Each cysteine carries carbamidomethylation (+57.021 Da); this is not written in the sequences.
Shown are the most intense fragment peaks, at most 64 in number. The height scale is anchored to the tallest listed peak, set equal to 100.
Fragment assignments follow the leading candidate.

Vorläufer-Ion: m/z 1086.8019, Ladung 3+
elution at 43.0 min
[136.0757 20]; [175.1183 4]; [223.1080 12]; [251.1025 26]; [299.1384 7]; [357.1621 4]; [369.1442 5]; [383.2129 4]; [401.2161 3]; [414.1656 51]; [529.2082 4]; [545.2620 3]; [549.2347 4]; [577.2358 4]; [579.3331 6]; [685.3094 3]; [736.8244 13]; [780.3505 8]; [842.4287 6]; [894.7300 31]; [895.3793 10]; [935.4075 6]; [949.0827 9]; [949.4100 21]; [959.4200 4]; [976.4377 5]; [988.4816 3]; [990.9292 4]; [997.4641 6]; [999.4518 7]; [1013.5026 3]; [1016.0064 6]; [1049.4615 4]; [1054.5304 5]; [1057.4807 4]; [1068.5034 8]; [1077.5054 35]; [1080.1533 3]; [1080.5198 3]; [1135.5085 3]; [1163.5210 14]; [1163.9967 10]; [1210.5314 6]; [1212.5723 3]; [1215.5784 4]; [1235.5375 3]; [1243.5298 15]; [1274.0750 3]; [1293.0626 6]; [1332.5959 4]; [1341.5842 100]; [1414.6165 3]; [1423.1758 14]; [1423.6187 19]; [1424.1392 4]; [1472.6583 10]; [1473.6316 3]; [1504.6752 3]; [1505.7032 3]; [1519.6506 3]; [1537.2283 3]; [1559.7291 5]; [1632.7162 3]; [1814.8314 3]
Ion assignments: y1 +R = 175.12, y3 +AH = 383.21, y5 +PV = 579.33, y9 = 997.46, y10 +A = 1068.50, y11 +F = 1215.58, y13 +PC = 1472.66, y13^2+ = 736.82, y14^2+ +S = 780.35, y16^2+ +YF = 935.41, y17^2+ +Q = 999.45, y19^2+ +GV = 1077.51, y21^2+ +GD = 1163.52, y22^2+ +C = 1243.53, y23^2+ +V = 1293.06, y24^2+ +P = 1341.58, y25^3+ +Y = 949.08, y26^2+ +Y = 1504.68, b2 +SY = 251.10, b3 +Y = 414.17, b4 +Y = 577.24, y17-NH3^2+ = 990.93, y24-H2O^2+ = 1332.60, y25-NH3^2+ = 1414.62, a2 = 223.11, a4 = 549.23, int(SNP) = 299.14, int(PVC) = 357.16, int(PVCGD) = 529.21, immonium Y = 136.08, y25^3+ 13C = 949.41
Putative IDs:
1. SYYYPVCGDGVQYFSPCFAGCSNPVAHR | 0.99
Modified residues: only the fixed ones
Calculated mass: 3257.3794 Da
Error: +1.4 ppm
Bonds covered: 17 of 27
Precursor neutral mass: 3257.384 Da

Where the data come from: Recorded for this sample: run type: standard. Fragmentation method: HCD. These are synthetic peptides, not a digest.